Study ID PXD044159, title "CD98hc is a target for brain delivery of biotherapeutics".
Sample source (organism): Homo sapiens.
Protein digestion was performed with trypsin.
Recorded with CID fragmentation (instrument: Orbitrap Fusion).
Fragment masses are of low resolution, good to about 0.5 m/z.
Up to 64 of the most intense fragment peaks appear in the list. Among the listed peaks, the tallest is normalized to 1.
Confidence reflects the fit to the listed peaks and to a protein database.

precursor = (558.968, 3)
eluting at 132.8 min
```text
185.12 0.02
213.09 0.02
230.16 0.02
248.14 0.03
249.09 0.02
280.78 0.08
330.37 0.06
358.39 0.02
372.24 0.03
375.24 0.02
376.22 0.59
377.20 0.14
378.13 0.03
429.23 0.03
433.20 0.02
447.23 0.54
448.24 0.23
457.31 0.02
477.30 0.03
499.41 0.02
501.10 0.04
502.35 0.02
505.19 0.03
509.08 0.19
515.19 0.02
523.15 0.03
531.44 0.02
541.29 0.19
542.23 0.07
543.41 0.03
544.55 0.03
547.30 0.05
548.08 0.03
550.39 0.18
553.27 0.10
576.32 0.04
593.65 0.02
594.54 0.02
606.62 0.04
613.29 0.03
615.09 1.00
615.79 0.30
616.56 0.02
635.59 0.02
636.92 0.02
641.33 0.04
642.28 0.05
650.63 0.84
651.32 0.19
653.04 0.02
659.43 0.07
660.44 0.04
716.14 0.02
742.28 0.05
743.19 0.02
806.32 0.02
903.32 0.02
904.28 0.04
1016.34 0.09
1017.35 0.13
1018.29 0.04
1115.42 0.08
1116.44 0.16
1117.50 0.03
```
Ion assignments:
280.78,y_3++
330.37,y_4++
376.22,y_1
377.20,y_1 isotope
429.23,y_2-H2O
447.23,y_2
509.08,b_9++
553.27,prec-H2O+++
615.09,b_11++
650.63,b_12++
659.43,y_4
660.44,y_4 isotope
903.32,b_8
1016.34,b_9
1115.42,b_10
Top candidate: WDDSGNDIIVLAK[TMT6plex]
Estimated confidence: firm, 99%
Modified residues: a TMT 6/10/11-plex tag on K13
Calculated mass: 1673.8827 Da
Bonds covered: 5 of 12
Neutral mass: 1673.882 Da
Residues whose order the peaks leave open: W1-I8